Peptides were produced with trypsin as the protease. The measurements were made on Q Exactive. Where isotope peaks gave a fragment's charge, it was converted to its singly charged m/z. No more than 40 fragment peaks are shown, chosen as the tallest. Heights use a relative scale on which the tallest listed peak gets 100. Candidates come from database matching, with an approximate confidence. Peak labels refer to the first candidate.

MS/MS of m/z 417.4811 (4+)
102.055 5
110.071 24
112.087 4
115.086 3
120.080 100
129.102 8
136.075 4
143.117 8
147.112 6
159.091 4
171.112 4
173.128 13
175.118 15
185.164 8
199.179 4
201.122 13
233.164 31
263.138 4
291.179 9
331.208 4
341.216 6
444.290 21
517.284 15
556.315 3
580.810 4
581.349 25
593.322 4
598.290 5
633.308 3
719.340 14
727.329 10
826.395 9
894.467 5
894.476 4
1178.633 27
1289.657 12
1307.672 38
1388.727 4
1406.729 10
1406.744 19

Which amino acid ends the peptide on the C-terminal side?
The residue is arginine (R).

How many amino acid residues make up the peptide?
Length: 14 residues.

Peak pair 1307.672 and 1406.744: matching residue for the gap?
The gap amounts to 99.072; the matching residue is valine (V) at residue mass 99.068.

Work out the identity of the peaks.
* 175.118 = y1
* 444.290 = y4
* 581.349 = y5
* 291.179 = y5^2
* 894.476 = y8
* 1178.633 = y10
* 1307.672 = y11
* 1406.744 = y12
* 580.810 = y10-18^2
* 1289.657 = y11-18
* 1388.727 = y12-18
* 233.164 = a2
* 143.117 = int GL-28
* 171.112 = int GL
* 102.055 = imm(E)
* 110.071 = imm(H)
* 112.087 = imm(R-17)
* 120.080 = imm(F)

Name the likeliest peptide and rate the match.
FIVEQRPTDHGLVR
Match confidence: 0.99